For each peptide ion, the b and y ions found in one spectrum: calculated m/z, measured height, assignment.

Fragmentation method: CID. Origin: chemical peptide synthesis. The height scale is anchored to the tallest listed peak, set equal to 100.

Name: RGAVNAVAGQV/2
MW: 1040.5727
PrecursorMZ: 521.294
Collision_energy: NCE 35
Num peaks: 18
246.14 5 y2
285.17 3 b3
303.17 12 y3
334.70 11 b7++
370.21 31 b8++
374.20 27 y4
384.24 5 b4
398.72 26 b9++
462.75 100 b10++
473.27 7 y5
498.28 7 b5
544.31 2 y6
569.32 13 b6
658.35 4 y7
668.38 91 b7
739.42 55 b8
796.44 14 b9
924.50 7 b10

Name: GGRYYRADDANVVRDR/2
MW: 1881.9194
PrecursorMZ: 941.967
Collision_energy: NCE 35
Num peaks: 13
753.38 8 b6
797.40 6 b14++
806.89 2 y13++
824.42 4 b7
829.46 17 y7
854.91 100 b15++
884.95 5 y14++
913.46 2 y15++
939.44 3 b8
1054.47 28 b9
1239.55 1 b11
1593.79 2 b14
1708.82 28 b15

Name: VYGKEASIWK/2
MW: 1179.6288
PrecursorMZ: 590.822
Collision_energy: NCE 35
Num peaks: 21
263.14 11 b2
320.16 5 b3
333.19 20 y2
424.73 3 b8++
431.25 5 y7++
446.28 7 y3
448.26 5 b4
459.76 74 y8++
517.77 7 b9++
533.31 12 y4
541.29 100 y9++
577.30 14 b5
604.35 21 y5
648.34 9 b6
733.39 50 y6
735.37 4 b7
848.45 17 b8
861.48 9 y7
918.50 92 y8
1034.53 18 b9
1081.57 4 y9

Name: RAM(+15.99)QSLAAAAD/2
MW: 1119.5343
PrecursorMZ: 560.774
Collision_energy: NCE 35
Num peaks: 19
205.08 14 y2
276.12 10 y3
347.16 14 y4
375.18 1 b3
387.70 10 b7++
418.19 17 y5
423.22 49 b8++
458.74 100 b9++
494.26 4 b10++
503.24 11 b4
531.28 14 y6
590.27 6 b5
618.31 3 y7
703.36 31 b6
746.37 1 y8
774.39 44 b7
845.43 35 b8
893.40 1 y9
916.47 56 b9

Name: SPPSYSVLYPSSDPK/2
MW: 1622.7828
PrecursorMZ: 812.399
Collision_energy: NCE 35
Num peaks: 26
244.17 14 y2
282.14 3 b3
359.19 1 y3
369.18 4 b4
446.22 2 y4
532.24 14 b5
533.26 5 y5
619.27 8 b6
628.31 1 y11++
630.31 100 y6
718.34 28 b7
720.36 35 y13++
768.88 23 y14++
793.37 95 y7
831.42 39 b8
906.46 68 y8
994.49 57 b9
1005.53 24 y9
1091.54 3 b10
1092.56 49 y10
1178.57 2 b11
1255.62 13 y11
1265.60 2 b12
1342.65 9 y12
1380.63 47 b13
1439.71 46 y13

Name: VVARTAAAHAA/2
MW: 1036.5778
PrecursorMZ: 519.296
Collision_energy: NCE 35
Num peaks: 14
298.15 5 y3
369.19 2 y4
420.23 2 y9++
426.28 14 b4
439.25 76 b9++
440.23 34 y5
469.76 2 y10++
474.77 100 b10++
511.26 2 y6
598.37 2 b6
669.40 6 b7
740.44 36 b8
839.45 2 y9
877.50 3 b9